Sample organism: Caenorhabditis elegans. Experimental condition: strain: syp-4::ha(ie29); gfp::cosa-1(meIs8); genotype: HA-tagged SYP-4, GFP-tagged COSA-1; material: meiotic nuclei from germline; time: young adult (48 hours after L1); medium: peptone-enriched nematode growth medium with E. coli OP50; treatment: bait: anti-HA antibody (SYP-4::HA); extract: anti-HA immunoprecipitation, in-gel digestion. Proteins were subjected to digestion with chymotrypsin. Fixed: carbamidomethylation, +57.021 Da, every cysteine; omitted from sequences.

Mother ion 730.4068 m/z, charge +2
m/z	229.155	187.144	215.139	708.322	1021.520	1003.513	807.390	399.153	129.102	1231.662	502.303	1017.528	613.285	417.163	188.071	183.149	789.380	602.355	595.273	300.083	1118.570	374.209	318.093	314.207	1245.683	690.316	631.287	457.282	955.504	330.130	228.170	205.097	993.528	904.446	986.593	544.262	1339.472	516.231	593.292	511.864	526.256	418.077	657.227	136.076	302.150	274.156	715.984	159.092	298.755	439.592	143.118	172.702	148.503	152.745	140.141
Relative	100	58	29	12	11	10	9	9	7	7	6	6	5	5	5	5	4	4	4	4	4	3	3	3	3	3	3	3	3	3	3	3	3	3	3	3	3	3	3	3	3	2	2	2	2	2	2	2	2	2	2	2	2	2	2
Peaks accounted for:
y2+ 229.155
a2+ 187.144
b2+ 215.139
b9+ 1021.520
b9-H2O+ 1003.513
b11+ 1231.662
internal KYPL 502.303
b6-H2O+ 613.285
internal VDDS 417.163
y5+ 602.355
internal DDS-H2O 300.083
b10+ 1118.570
internal YPL 374.209
internal DDS 318.093
b3+ 314.207
y11+ 1245.683
b6+ 631.287
internal VDD 330.130
internal VK 228.170
a9+ 993.528
b5+ 544.262
b5-H2O+ 526.256
imm(Y) 136.076
Top candidate: TLVDDSVKYPLPL
Reliability: 99%
Other candidates: none
Modified residues: none
Calculated mass: 1458.7970 Da
Precursor mass error: +1.4 ppm
Protein match: NADH-cytochrome b5 reductase (hpo-19, O16521)
Residues: 43-55
Observed mass: 1458.799 Da
Termini: one end was not made by the enzyme
Order not shown by the fragments: T1-L2, V7-K8, P12-L13